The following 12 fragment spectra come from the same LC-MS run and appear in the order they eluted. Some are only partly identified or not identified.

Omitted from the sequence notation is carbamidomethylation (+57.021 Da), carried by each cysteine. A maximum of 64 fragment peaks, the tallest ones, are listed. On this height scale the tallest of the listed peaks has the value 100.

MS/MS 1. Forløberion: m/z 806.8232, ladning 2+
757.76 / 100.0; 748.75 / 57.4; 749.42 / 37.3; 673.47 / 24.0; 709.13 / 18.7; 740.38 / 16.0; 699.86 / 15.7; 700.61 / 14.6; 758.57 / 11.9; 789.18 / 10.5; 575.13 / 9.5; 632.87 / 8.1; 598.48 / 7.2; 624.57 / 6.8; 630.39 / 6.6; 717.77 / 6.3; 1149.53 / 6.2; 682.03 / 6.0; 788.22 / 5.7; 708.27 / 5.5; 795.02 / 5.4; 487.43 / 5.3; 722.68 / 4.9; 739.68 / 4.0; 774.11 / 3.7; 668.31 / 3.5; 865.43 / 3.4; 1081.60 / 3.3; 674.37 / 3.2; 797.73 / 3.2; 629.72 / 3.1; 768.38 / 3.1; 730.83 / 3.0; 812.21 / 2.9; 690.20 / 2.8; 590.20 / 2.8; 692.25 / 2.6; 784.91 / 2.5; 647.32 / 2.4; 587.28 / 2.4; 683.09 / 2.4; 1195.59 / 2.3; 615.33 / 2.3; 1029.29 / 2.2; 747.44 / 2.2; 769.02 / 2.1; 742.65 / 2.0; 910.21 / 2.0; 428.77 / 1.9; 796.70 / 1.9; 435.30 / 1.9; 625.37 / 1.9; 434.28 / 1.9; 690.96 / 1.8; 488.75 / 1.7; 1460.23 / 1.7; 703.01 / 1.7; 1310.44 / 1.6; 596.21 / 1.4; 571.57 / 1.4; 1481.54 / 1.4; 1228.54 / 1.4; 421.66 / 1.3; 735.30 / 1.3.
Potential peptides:
* YSS(+79.97)NGNLET(+79.97)PSKR - probable, 90%
* YSS(+79.97)NGNLETPS(+79.97)KR - outside chance, 5%
These differ only in where the modification sits.
Modifications: phosphorylation on S3 and phosphorylation on T9 | Mass error: -0.8 ppm | Share of listed intensity explained: 29% | Bond coverage: 5 of 12 | Source protein: Occludin (Ocln, Q61146) | Neutral mass: 1611.632 Da | Order taken from the database: Y1-S3, G5-E8, P10-S11, K12-R13
Fragment matches under the best match: 434.28 (b4-H3PO4); 487.43 (y4); 598.48 (y10++); 632.87 (y11-H3PO4++); 668.31 (y5); 757.76 (p-H3PO4++); 788.22 (a7); 1081.60 (y9); 1195.59 (y10); 1310.44 (b11)

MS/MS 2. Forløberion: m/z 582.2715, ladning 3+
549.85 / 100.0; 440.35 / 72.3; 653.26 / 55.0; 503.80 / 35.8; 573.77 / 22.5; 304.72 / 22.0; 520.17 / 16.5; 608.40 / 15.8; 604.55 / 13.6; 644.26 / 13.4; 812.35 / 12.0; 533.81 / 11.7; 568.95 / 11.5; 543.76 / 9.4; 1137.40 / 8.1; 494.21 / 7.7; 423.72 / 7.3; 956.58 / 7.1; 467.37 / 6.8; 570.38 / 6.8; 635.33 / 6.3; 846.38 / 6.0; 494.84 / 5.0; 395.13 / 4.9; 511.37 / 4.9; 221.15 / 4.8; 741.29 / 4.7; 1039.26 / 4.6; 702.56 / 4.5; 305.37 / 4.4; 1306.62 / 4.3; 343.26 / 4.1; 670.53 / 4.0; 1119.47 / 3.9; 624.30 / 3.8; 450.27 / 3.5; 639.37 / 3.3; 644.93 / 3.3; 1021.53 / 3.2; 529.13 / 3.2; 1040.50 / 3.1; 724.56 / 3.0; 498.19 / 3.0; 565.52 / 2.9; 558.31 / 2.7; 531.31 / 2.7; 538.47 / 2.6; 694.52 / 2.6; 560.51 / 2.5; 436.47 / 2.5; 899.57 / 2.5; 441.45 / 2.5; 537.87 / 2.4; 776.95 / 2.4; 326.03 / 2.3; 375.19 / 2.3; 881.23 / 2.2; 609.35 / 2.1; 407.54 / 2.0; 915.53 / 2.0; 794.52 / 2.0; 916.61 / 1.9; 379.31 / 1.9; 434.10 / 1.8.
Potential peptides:
* TPGNQATAASGT(+79.97)PAPPAR - secure, 99%
Modifications: phosphorylation on T12 | Mass error: -0.8 ppm | Share of listed intensity explained: 60% | Bond coverage: 10 of 17 | Source protein: Y-box-binding protein 2 (Ybx2, Q9Z2C8) | Neutral mass: 1743.793 Da | Order taken from the database: T1-Q5, A6-T7, P16-R18
Fragment matches: 304.72 (y6++); 343.26 (y3); 423.72 (y8++); 440.35 (y4); 441.45 (y4 iso1); 450.27 (b10++); 467.37 (y9++); 498.19 (b5); 511.37 (y5); 520.17 (b12-H3PO4++); 538.47 (y11++); 549.85 (p-H3PO4+++); 568.95 (b13-H3PO4++); 604.55 (b14-H3PO4++); 608.40 (y6); 609.35 (y6 iso1); 624.30 (y13++); 639.37 (y14-H3PO4++); 644.26 (b14-H2O++); 670.53 (b7); 741.29 (b8); 812.35 (b9); 846.38 (y8); 899.57 (b10); 956.58 (b11); 1119.47 (b12-H2O); 1137.40 (b12)

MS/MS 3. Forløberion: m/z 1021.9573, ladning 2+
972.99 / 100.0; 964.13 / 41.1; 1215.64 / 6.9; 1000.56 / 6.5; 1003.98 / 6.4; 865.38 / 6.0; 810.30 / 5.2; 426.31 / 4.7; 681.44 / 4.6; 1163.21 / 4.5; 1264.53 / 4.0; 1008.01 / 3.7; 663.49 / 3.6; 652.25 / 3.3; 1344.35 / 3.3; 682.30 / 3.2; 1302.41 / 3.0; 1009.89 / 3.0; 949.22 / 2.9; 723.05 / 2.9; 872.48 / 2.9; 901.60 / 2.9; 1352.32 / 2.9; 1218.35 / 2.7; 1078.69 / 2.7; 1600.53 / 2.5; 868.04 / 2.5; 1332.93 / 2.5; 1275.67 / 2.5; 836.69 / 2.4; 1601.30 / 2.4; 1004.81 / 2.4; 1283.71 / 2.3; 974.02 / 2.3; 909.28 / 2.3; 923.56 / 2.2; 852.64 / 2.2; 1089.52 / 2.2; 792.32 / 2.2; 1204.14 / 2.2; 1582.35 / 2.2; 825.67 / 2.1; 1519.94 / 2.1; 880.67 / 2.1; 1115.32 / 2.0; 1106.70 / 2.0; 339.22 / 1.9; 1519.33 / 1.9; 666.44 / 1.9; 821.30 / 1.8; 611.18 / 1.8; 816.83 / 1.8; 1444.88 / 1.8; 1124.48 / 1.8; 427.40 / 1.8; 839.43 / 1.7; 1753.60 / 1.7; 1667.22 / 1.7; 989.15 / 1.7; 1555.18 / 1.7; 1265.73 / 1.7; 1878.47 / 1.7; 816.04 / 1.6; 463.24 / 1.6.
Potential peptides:
* AGGGAGGGGGAASGPAAGT(+79.97)PSAPGPR - favoured, 65%
* AGGGAGGGGGAAS(+79.97)GPAAGTPSAPGPR - outside chance, 20%
These differ only in where the modification sits.
Source protein: Y box protein 2 (Ybx2, B2RUF0) | Neutral mass: 2041.900 Da
Fragment matches under the best match: 426.31 (y4); 427.40 (y4 iso1); 652.25 (b11-H2O); 663.49 (y7-H2O); 681.44 (y7); 723.05 (y16++); 810.30 (b13-H2O); 865.38 (y21++); 880.67 (y23-H3PO4++); 909.28 (y24-H3PO4++); 972.99 (p-H3PO4++); 1106.70 (b17-H2O); 1124.48 (b17); 1215.64 (y13); 1264.53 (b19-H3PO4); 1265.73 (b19-H3PO4 iso1); 1275.67 (y15-H3PO4); 1519.94 (b22-H3PO4)

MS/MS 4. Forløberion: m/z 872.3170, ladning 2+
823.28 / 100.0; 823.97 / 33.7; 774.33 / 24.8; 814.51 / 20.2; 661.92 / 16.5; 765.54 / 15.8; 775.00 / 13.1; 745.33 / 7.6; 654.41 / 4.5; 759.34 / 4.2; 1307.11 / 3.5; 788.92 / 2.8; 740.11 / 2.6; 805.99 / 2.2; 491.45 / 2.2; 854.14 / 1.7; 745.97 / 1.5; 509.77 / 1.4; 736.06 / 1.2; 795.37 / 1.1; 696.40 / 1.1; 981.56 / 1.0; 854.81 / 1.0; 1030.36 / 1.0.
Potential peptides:
* S(+79.97)SS(+79.97)PEDRYTEQER - favoured, 65%
* SS(+79.97)S(+79.97)PEDRYTEQER - outside chance, 20%
These differ only in where the modification sits.
Neutral mass: 1742.619 Da
Fragment matches under the best match: 491.45 (y7++); 661.92 (y10++); 740.11 (y12-H3PO4++); 788.92 (y12++); 823.28 (p-H3PO4++)

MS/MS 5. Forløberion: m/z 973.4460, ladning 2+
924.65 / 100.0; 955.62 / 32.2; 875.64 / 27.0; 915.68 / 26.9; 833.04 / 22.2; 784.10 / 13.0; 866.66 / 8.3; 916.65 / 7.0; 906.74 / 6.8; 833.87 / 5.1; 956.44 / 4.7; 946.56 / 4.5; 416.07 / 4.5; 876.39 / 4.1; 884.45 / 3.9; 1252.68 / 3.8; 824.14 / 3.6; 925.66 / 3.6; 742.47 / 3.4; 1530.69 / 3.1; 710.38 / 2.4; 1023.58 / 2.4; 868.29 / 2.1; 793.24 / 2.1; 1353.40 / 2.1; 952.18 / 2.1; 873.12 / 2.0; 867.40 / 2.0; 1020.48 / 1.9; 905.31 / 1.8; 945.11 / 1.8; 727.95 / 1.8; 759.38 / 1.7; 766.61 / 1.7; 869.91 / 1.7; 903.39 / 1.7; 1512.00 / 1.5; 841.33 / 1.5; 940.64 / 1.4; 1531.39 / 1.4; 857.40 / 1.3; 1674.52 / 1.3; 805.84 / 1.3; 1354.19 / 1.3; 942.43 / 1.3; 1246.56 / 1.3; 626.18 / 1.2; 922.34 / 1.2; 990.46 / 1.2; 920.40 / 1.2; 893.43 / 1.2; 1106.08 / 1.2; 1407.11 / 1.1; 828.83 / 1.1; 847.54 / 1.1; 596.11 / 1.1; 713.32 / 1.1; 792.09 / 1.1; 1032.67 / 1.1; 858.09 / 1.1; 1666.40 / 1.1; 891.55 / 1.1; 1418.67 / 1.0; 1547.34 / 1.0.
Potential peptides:
* GGS(+79.97)PLTTTQGGS(+79.97)PTKLQR - probable, 95%
Modifications: phosphorylation on S3 and phosphorylation on S12 | Mass error: +3.4 ppm | Share of listed intensity explained: 43% | Bond coverage: 5 of 17 | Source protein: Catenin delta-2 (Ctnnd2, O35927) | Neutral mass: 1944.877 Da | Order taken from the database: G1-S3, P4-T7, T8-Q9, G10-S12, P13-K15, L16-R18
Fragment matches: 742.47 (y6); 784.10 (y15-H3PO4++); 824.14 (y15-H2O++); 833.04 (y15++); 924.65 (p-H3PO4++); 1023.58 (y9); 1252.68 (y11); 1530.69 (b15)

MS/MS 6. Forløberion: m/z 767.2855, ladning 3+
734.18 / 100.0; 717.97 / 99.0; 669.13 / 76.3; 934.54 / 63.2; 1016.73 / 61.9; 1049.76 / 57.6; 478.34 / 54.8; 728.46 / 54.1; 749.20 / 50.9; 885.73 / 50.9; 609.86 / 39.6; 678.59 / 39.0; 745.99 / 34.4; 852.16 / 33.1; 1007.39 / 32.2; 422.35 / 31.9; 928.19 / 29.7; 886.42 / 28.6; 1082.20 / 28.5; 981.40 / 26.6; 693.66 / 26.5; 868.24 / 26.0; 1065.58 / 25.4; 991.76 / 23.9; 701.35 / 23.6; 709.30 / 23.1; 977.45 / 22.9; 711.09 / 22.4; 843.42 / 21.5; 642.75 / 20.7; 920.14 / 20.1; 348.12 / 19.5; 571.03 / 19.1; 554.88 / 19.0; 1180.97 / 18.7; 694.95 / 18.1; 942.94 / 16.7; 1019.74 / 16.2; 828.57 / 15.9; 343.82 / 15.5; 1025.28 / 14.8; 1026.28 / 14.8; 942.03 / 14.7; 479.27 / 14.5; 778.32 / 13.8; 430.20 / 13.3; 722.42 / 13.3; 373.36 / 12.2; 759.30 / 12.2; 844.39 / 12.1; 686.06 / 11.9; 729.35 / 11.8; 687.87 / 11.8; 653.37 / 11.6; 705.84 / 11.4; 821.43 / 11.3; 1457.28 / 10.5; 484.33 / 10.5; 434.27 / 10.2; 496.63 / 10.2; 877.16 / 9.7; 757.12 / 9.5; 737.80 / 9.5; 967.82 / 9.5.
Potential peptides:
* AMDDPCS(+79.97)PQPDYPST(+79.97)PPHK - favoured, 70%
* AMDDPCS(+79.97)PQPDYPS(+79.97)TPPHK - outside chance, 30%
These differ only in where the modification sits.
Source protein: Wee1-like protein kinase (Wee1, P47810) | Neutral mass: 2298.835 Da
Fragment matches under the best match: 422.35 (y7++); 478.34 (y4); 479.27 (y4 iso1); 609.86 (y10++); 722.42 (y12++); 734.18 (p-H3PO4+++); 745.99 (y6); 821.43 (b14++); 843.42 (y7); 844.39 (y7 iso1); 885.73 (y14++); 934.54 (y15++); 942.94 (y16-H3PO4++); 991.76 (y16++); 1049.76 (y17++); 1082.20 (b9); 1457.28 (b12)

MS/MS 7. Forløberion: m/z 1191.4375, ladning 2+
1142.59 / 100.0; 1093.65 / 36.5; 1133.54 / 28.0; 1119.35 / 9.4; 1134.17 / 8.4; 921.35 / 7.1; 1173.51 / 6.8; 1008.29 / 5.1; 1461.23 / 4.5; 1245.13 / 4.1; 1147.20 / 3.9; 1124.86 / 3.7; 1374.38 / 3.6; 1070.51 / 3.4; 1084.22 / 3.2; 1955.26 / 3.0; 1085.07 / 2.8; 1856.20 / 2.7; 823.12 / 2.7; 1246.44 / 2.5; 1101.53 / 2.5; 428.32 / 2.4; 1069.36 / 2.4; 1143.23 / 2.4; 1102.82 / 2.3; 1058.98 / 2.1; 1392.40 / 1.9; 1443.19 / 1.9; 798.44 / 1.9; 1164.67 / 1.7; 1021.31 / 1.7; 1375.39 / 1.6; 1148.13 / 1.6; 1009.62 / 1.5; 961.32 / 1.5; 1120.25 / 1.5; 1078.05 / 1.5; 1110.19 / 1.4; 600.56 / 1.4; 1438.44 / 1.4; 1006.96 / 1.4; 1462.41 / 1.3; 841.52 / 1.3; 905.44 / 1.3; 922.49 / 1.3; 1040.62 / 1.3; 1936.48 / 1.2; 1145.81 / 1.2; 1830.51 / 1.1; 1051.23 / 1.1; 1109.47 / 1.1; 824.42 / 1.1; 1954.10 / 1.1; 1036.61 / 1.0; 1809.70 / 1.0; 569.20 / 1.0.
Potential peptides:
* SGS(+79.97)EDEMKDADESPGS(+79.97)GDAPLK - uncertain, 55%
* SGS(+79.97)EDEMKDADES(+79.97)PGSGDAPLK - outside chance, 30%
* S(+79.97)GSEDEMKDADESPGS(+79.97)GDAPLK - outside chance, 5%
These differ only in where the modification sits.
Source protein: Calmegin (Clgn, P52194) | Neutral mass: 2380.860 Da
Fragment matches under the best match: 428.32 (y4); 823.12 (y9-H3PO4); 921.35 (y9); 922.49 (y9 iso1); 961.32 (b9-H3PO4); 1008.29 (y10); 1069.36 (b21-H3PO4++); 1070.51 (y20-H3PO4++); 1119.35 (y20++ or y11-H2O); 1142.59 (p-H3PO4++); 1147.20 (b11-H3PO4); 1148.13 (b11-H3PO4 iso1); 1245.13 (b11); 1374.38 (b12); 1375.39 (b12 iso1); 1461.23 (b13); 1462.41 (b13 iso1)

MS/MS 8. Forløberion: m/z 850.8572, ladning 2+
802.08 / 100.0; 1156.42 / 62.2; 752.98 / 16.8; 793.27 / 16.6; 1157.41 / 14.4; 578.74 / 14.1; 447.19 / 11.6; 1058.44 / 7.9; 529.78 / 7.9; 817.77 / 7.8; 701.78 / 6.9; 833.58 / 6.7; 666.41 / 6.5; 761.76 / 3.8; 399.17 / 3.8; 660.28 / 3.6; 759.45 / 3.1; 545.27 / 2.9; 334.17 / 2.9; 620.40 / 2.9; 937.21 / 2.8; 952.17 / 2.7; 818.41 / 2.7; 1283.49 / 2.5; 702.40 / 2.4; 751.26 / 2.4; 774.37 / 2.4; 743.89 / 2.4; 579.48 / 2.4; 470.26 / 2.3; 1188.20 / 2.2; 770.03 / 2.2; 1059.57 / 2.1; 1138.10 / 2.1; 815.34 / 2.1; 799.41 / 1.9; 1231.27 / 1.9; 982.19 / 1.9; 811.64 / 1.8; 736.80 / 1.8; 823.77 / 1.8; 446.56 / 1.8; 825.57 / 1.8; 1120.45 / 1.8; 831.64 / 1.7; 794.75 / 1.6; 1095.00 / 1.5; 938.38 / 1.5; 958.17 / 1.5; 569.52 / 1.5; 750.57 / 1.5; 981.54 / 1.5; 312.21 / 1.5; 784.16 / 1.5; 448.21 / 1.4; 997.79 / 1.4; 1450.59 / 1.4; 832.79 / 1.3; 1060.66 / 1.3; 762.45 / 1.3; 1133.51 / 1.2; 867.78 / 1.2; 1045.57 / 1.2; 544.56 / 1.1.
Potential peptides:
* ISYT(+79.97)PPES(+79.97)PVASHR - probable, 95%
Modifications: phosphorylation on T4 and phosphorylation on S8 | Mass error: -0.6 ppm | Share of listed intensity explained: 68% | Bond coverage: 5 of 13 | Source protein: Transcription factor ETV6 (Etv6, P97360) | Neutral mass: 1699.700 Da | Order taken from the database: I1-T4, P5-E7, P9-V10, S12-R14
Fragment matches: 399.17 (y3); 447.19 (b4-H3PO4); 448.21 (b4-H3PO4 iso1); 470.26 (y4); 529.78 (y10-H3PO4++); 545.27 (b4); 578.74 (y10++); 620.40 (y11-H3PO4++); 666.41 (y6); 701.78 (y12-H3PO4++); 802.08 (p-H3PO4++); 815.34 (y7-H2O); 833.58 (y7); 937.21 (b8-H3PO4); 938.38 (b8-H3PO4 iso1); 1058.44 (y10-H3PO4); 1133.51 (b10-H3PO4); 1156.42 (y10); 1157.41 (y10 iso1)

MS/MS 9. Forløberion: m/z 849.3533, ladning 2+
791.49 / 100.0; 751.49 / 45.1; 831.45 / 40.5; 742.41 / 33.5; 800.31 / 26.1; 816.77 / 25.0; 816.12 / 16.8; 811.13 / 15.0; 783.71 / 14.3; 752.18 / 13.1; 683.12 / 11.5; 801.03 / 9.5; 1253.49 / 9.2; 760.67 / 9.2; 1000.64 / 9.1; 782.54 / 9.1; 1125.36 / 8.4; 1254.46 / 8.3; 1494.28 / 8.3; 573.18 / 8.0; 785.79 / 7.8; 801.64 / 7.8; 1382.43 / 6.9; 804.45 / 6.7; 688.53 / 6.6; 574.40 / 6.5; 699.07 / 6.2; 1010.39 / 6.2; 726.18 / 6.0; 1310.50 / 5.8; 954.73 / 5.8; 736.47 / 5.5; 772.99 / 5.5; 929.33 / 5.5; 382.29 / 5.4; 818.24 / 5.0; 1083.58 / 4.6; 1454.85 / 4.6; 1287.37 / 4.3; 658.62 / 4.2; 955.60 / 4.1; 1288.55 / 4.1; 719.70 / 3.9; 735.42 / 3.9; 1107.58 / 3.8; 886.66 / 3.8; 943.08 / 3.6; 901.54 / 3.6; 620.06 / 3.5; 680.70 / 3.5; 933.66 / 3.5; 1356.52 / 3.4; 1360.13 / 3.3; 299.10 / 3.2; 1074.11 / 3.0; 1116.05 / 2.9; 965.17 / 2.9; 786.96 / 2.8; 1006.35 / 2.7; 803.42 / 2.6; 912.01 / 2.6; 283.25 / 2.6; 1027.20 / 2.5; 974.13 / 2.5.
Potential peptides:
* RSS(+79.97)SST(+79.97)MLDGAGALGK - outside chance, 15%
* RSS(+79.97)SS(+79.97)TMLDGAGALGK - outside chance, 15%
* RSSSS(+79.97)T(+79.97)MLDGAGALGK - outside chance, 15%
* RSSS(+79.97)ST(+79.97)MLDGAGALGK - outside chance, 10%
These differ only in where the modification sits.
Neutral mass: 1696.692 Da
Fragment matches under the best match: 573.18 (y7); 688.53 (y8); 800.31 (p-H3PO4++); 1010.39 (b8); 1027.20 (b9-H3PO4); 1125.36 (b9); 1253.49 (b11); 1254.46 (b11 iso1); 1310.50 (b12); 1356.52 (y14-H3PO4); 1494.28 (b14)

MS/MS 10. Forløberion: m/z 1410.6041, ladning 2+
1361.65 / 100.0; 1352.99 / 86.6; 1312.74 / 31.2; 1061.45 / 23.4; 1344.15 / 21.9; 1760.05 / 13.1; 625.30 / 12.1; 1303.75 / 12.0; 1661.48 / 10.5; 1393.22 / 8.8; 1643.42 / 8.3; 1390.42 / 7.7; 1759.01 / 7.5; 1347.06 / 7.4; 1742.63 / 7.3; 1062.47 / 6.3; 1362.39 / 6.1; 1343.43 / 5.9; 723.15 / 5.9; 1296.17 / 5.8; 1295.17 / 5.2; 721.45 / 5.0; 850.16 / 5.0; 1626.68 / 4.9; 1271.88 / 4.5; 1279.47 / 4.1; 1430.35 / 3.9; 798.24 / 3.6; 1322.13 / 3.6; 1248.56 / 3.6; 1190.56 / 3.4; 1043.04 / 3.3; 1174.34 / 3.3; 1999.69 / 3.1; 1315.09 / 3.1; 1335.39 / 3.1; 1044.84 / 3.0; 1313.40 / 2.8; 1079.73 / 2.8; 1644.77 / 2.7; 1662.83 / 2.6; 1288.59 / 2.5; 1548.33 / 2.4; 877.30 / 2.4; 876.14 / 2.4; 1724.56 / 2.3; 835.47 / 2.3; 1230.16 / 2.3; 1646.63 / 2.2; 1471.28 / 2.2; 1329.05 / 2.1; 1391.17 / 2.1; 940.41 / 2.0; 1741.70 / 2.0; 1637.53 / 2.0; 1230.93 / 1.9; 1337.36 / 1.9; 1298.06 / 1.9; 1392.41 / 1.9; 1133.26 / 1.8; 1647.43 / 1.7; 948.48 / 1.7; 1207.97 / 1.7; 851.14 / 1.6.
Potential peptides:
* GGNNRGS(+79.97)PGALSS(+79.97)DSELPENPYSQVK - uncertain, 45%
* GGNNRGS(+79.97)PGALS(+79.97)SDSELPENPYSQVK - outside chance, 25%
* GGNNRGSPGALS(+79.97)S(+79.97)DSELPENPYSQVK - outside chance, 20%
These differ only in where the modification sits.
Source protein: Cingulin (Cgn, P59242) | Neutral mass: 2819.194 Da
Fragment matches under the best match: 625.30 (b7-H3PO4); 721.45 (y6); 723.15 (b7); 835.47 (y7); 877.30 (b9); 948.48 (b10); 1061.45 (b11 or y9); 1190.56 (y22-H3PO4++); 1303.75 (y11); 1361.65 (p-H3PO4++); 1430.35 (b14); 1646.63 (b16); 1661.48 (b17-H3PO4 or y15-H3PO4); 1759.01 (b18-H3PO4); 1760.05 (y15)

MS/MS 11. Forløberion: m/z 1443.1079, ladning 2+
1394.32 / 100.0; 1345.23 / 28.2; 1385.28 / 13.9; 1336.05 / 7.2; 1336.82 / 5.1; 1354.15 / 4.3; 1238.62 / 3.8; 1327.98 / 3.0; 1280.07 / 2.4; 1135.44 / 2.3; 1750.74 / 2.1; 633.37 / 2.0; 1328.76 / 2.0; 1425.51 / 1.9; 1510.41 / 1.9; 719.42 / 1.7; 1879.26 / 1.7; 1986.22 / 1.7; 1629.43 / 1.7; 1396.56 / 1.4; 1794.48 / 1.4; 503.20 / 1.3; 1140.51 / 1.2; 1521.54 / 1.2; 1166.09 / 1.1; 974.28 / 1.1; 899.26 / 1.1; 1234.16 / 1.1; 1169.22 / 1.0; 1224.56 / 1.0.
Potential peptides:
* VLQKPSVFGS(+79.97)DS(+79.97)DDDETSVSESLQR - uncertain, 55%
* VLQKPS(+79.97)VFGSDS(+79.97)DDDETSVSESLQR - outside chance, 20%
These differ only in where the modification sits.
Neutral mass: 2884.201 Da
Fragment matches under the best match: 503.20 (y4); 1135.44 (y10); 1140.51 (b11-H3PO4); 1238.62 (b11); 1327.98 (y23-H2O++); 1394.32 (p-H3PO4++); 1750.74 (b15)

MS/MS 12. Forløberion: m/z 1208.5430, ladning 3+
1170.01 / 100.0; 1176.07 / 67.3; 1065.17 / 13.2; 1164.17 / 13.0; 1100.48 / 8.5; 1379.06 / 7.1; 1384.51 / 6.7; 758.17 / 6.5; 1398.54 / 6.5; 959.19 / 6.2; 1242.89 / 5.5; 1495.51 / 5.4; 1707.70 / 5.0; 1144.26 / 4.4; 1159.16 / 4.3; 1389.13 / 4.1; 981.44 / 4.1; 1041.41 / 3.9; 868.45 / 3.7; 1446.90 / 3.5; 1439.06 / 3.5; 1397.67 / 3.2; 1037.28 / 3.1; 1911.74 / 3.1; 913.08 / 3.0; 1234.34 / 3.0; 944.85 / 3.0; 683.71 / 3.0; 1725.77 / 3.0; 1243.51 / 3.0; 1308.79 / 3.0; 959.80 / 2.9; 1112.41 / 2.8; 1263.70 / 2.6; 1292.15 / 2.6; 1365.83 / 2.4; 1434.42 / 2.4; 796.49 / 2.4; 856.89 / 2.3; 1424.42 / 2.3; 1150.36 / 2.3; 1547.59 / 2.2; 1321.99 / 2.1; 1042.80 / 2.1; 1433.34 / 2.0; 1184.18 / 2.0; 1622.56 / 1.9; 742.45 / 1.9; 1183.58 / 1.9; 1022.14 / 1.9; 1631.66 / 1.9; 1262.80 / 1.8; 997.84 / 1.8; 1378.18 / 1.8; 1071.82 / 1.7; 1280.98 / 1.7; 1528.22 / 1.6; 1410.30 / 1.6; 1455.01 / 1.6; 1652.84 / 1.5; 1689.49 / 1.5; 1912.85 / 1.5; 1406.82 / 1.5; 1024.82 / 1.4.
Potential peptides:
* (+42.01)-MEDVTLHIVERPYSGFPDAS(+79.97)SEGPEPTQGEAR - uncertain, 50%
* (+42.01)-MEDVTLHIVERPYSGFPDASS(+79.97)EGPEPTQGEAR - uncertain, 45%
These differ only in where the modification sits.
Source protein: Caveolae-associated protein 1 (Cavin1, O54724) | Neutral mass: 3622.607 Da
Fragment matches under the best match: 758.17 (y7); 856.89 (b14++); 868.45 (b7); 981.44 (b8); 1041.41 (y10); 1065.17 (b18++); 1100.48 (b19++); 1159.16 (y22-H3PO4++); 1176.07 (p-H3PO4+++); 1184.18 (b20++); 1243.51 (b22-H3PO4++); 1292.15 (b22++); 1321.99 (y24++); 1365.83 (b11); 1384.51 (b25-H3PO4++); 1397.67 (y14-H3PO4); 1424.42 (y13); 1433.34 (b26-H3PO4++); 1495.51 (y14); 1547.59 (b28-H3PO4++); 1707.70 (y16); 1911.74 (y18); 1912.85 (y18 iso1)

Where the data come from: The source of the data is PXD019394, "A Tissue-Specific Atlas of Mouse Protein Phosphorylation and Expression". Sample from Mus musculus. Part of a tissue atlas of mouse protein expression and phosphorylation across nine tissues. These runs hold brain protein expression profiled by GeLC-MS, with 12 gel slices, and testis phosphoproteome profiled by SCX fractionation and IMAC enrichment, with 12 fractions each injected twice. Conditions of this sample: run type: fraction series; material: testis; extract: phosphopeptides, SCX-IMAC enrichment; fraction: 5. The protease used was trypsin. Fragmentation was carried out by CID, with LTQ Orbitrap as the instrument. Low-resolution MS/MS; allow 0.5 m/z on fragment masses.